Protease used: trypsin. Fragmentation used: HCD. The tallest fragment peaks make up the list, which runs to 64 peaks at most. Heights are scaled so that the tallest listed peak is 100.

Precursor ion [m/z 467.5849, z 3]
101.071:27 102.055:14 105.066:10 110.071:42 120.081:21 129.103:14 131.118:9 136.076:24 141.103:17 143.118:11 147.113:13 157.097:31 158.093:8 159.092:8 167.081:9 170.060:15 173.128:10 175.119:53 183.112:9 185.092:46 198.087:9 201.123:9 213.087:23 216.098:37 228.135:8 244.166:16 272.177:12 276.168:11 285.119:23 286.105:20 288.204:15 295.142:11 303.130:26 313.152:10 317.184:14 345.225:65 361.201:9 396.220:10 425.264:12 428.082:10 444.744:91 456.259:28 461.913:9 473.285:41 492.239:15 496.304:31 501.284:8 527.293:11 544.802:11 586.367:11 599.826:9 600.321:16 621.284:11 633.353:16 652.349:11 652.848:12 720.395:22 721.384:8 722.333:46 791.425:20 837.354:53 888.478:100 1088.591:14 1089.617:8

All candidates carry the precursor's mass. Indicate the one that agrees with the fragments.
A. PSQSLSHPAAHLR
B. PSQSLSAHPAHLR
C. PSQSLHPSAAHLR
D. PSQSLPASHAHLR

The answer is D. Matching the b and y ions to the spectrum gives 12 for A, 12 for B, 12 for C and 17 for D.

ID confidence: very high
Marked peaks: 101.071 -> immonium Q, 110.071 -> immonium H, 157.097 -> a_2, 158.093 -> y_1-17, 167.081 -> b_2-18, 173.128 -> int. SL-28, 175.119 -> y_1, 183.112 -> int. SL-18, 185.092 -> b_2, 198.087 -> int. SQ-18, 201.123 -> int. SL, 216.098 -> int. SQ, 285.119 -> int. SQS-18, 288.204 -> y_2, 295.142 -> b_3-18, 303.130 -> int. SQS, 313.152 -> b_3, 317.184 -> y_5^2, 396.220 -> y_7^2, 425.264 -> y_3, 444.744 -> y_8^2, 461.913 -> parent-17^3, 496.304 -> y_4, 501.284 -> y_9^2, 544.802 -> y_10^2, 599.826 -> y_11-18^2, 600.321 -> y_11-17^2, 633.353 -> y_5, 652.349 -> y_12^2, 652.848 -> y_12^2+i, 720.395 -> y_6, 791.425 -> y_7, 888.478 -> y_8, 1088.591 -> y_10